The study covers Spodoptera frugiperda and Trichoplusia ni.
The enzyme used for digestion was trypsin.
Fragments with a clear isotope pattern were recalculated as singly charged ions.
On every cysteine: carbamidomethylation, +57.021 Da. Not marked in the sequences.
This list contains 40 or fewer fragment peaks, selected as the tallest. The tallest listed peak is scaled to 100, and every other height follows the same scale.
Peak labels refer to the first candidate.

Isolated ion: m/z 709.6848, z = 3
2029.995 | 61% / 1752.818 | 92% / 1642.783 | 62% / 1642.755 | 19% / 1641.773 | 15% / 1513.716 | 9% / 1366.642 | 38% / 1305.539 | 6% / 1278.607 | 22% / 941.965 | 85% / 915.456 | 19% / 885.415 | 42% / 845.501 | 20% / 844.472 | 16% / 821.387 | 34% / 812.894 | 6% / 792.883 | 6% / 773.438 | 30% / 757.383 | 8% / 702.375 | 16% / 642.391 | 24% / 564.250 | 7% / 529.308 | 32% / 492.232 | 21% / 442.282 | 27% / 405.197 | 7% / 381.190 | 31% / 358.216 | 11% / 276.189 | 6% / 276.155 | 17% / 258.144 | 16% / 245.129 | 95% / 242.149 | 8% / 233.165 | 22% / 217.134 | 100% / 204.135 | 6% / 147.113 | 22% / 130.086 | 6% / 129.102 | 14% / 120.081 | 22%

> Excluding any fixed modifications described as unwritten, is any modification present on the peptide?
No, there is none to report.

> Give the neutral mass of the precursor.
The value is 2126.033 Da, the product of (m/z − 1.00728) and 3.

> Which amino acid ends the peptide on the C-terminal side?
Lysine, i.e. K.

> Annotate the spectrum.
147.113 y_1 +K, 276.155 y_2 +E, 405.197 y_3 +E, 492.232 y_4 +S, 702.375 y_6 +PI, 1366.642 y_11, 1513.716 y_12 +F, 792.883 y_13(2+) +A, 1641.773 y_14 +G, 821.387 y_14(2+), 885.415 y_15(2+) +Q, 941.965 y_16(2+) +I, 2029.995 y_17 +F, 245.129 b_2 +PF, 358.216 b_3 +I, 129.102 y_1-H2O, 130.086 y_1-NH3, 258.144 y_2-H2O, 812.894 y_14-NH3(2+), 1752.818 y_15-NH3, 1278.607 b_11-H2O, 217.134 a_2, 242.149 internal IQ, 120.081 imm F

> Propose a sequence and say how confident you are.
PFIQGAFSYEREPISEEK, confident

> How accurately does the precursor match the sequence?
Using the theoretical m/z of 709.6846, one obtains an error of +0.3 ppm.

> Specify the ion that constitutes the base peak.
The peak at m/z 217.134 comes from a_2, that is, the first 2 residues (PF), charge 1+, minus CO.

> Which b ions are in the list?
b2 and b3.

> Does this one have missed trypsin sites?
No cut occurred after R11, so the count is 1.